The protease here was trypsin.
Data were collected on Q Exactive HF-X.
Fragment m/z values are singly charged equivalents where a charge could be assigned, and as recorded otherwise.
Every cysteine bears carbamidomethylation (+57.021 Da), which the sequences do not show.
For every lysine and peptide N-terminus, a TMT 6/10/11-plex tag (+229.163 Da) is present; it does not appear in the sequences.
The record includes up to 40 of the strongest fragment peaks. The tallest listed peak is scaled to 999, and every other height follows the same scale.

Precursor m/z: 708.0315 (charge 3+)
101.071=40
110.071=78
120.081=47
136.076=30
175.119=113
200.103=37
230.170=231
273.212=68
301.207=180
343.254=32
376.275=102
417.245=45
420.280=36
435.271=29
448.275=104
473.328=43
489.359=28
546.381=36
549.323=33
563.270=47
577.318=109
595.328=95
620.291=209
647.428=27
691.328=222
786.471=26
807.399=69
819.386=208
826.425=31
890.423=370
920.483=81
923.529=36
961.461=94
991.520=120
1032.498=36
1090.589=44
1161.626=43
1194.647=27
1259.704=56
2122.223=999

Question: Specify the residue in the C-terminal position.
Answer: R (arginine).

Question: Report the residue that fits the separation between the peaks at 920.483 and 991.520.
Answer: The observed gap, 71.037, agrees with the residue mass of alanine (A), 71.037.

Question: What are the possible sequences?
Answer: DM(ox)AGAQAAAVALNEEFLR
Certainty: 99%
Also possible: none close

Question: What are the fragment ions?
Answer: 890.423: b7, 230.170: tag ion, 691.328: b5, 620.291: b4, 819.386: b6, 991.520: y8, 175.119: y1, 961.461: b8, 920.483: y7, 807.399: y6, 120.081: imm F, 563.270: b3, 1090.589: y9, 1161.626: y10, 101.071: imm Q, 200.103: AQ internal, 1032.498: b9, 826.425: b7-64, 435.271: y3